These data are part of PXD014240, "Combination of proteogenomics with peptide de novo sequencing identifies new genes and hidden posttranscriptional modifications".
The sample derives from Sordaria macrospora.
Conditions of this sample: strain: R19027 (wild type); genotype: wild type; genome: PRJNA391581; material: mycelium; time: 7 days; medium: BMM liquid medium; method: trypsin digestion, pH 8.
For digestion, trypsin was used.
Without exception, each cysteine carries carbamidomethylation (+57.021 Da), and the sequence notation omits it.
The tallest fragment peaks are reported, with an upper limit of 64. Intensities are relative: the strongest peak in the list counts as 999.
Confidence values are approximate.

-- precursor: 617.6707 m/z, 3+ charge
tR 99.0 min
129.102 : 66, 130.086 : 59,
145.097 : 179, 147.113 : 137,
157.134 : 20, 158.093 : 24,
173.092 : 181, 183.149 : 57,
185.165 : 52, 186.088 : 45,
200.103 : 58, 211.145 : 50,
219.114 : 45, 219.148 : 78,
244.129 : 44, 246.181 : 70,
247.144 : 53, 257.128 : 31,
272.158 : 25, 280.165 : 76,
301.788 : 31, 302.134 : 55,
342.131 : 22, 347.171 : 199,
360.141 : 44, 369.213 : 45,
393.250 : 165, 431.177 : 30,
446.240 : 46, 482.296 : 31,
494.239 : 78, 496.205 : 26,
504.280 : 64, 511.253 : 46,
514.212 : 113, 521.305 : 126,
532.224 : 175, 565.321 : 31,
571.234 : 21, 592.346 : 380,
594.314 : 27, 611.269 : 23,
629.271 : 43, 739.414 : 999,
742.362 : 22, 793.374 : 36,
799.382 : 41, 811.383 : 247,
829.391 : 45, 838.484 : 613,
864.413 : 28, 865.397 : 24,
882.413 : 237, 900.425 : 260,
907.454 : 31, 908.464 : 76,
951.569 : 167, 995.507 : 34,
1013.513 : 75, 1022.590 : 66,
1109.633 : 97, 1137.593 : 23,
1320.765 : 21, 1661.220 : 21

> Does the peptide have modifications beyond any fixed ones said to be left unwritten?
Yes, it carries deamidation on Q4.

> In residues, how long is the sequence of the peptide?
Length: 17 residues.

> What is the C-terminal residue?
That is lysine (K).

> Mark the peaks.
y1 147.11
y2 246.18
y3 393.25
y4 521.31
y5 592.35
y6 739.41
y7 838.48
y8 951.57
y9 1022.59
y10 1109.63
b2 173.09
b3 302.13
b4 431.18
b5 532.22
b6 629.27
b7 742.36
b8 829.39
b9 900.43
b10 1013.51
y1-H2O 129.10
y1-NH3 130.09
y4-NH3 504.28
b5-H2O 514.21
b6-H2O 611.27
b8-H2O 811.38
b9-H2O 882.41
b10-H2O 995.51
a2 145.10
int(PL-CO) 183.15
int(AQ) 200.10
int(PL) 211.15
int(FA) 219.11
int(VF-CO) 219.15
int(VF) 247.14
int(LSA) 272.16
int(EQ(deam)T-H2O) 342.13
int(FAQ) 347.17
int(EQ(deam)T) 360.14
int(PLSA) 369.21
int(VFAQ) 446.24
int(PLSAL) 482.30
int(FAQF) 494.24

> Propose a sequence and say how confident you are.
TAEQ(deam)TPLSALVFAQFVK (0.99)

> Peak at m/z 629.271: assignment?
The ion at m/z 629.271 is b6, corresponding to the first 6 residues (TAEQTP), charge 1+.